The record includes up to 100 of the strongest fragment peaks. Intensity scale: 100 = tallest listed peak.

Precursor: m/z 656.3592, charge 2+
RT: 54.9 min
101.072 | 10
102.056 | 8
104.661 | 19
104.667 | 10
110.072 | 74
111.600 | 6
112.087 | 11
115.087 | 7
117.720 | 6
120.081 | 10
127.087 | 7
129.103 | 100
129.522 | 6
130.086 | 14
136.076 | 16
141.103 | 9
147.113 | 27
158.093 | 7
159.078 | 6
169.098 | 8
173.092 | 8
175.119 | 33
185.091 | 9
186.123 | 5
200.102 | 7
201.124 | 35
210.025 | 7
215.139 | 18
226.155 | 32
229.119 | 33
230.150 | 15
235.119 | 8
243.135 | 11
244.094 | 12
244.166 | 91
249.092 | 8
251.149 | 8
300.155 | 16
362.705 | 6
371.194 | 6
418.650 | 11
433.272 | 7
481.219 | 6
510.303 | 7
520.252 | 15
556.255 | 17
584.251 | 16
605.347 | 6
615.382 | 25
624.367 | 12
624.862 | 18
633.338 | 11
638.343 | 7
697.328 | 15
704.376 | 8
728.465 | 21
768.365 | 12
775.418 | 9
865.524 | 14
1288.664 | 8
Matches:
- DLAM(ox)HIAATKPK | 0.99
PTMs: oxidation on M4 | Molecular formula: C57H98N16O17S | Precursor error: +1.7 ppm | Matched intensity: 63% | Cleavages seen: 8 of 11 | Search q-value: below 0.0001 | Source protein: Elongation factor Ts (tsf, Q7WJ93) | Organism: Bordetella bronchiseptica | Order not shown by the fragments: D1-L2, A8-K10
Annotated peaks:
* 147.11 = y1
* 244.17 = y2
* 615.38 = y6
* 728.47 = y7
* 865.52 = y8
* 433.27 = y8^2+
* 229.12 = b2
* 300.16 = b3
* 584.25 = b5
* 697.33 = b6
* 768.37 = b7
* 129.10 = y1-H2O
* 130.09 = y1-NH3
* 226.16 = y2-H2O
* 520.25 = b5-CH4SO
* 633.34 = b6-CH4SO
* 704.38 = b7-CH4SO
* 201.12 = a2
* 556.26 = a5
* 173.09 = internal AT
* 230.15 = internal TK
* 251.15 = internal HI
* 110.07 = immonium H

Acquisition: organism=Bordetella bronchiseptica. Sample conditions: material: cells; medium: Stainer-Scholte medium. Enzymatic digestion was performed using trypsin. Mass spectrometer: Q Exactive.